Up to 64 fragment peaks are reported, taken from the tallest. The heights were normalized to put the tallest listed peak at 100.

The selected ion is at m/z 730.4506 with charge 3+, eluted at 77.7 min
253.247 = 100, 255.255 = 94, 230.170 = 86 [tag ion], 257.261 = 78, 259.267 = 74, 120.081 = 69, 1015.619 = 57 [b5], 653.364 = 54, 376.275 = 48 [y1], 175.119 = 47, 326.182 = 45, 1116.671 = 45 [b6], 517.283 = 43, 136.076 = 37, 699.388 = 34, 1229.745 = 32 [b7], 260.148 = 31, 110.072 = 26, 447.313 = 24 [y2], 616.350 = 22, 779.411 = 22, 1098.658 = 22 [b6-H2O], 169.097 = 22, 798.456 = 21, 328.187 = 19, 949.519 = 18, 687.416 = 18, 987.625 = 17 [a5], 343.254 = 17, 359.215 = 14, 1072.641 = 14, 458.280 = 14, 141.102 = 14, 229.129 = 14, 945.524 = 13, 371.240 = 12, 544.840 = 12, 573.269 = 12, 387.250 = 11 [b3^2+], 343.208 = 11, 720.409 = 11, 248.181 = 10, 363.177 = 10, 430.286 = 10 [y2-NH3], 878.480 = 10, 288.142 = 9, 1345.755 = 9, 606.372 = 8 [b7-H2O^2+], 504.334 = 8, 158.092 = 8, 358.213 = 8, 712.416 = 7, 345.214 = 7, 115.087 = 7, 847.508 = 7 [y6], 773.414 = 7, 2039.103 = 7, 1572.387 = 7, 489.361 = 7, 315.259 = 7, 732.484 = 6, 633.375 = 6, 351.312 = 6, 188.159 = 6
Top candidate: (tmt)-K(tmt)GELETLISEAIAK(tmt), probability 0.99
Mods: a TMT 6/10/11-plex tag on the N-terminus, a TMT 6/10/11-plex tag on K1 and a TMT 6/10/11-plex tag on K14
Chemical formula: C90[13C]12H176N19[15N]3O29
Monoisotopic mass: 2188.3287 Da
Precursor mass error: +0.6 ppm
Matched intensity: 24%
Cleavages seen: 7 of 13
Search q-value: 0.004
From protein: Monothiol glutaredoxin-S10 (KIW84_061778, A0A9D4W407)
Protein's organism: Pisum sativum
Measured neutral mass: 2188.330 Da
Residues the ladder does not order: K1-E3, L4-E5, S9-I12

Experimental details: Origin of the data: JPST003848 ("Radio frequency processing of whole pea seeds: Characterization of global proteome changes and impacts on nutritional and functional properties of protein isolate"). Origin (species): Lathyrus oleraceus subsp. oleraceus. Conditions of this sample: material: seed protein isolate. The peptides come from proteins digested with trypsin. Run on Q Exactive.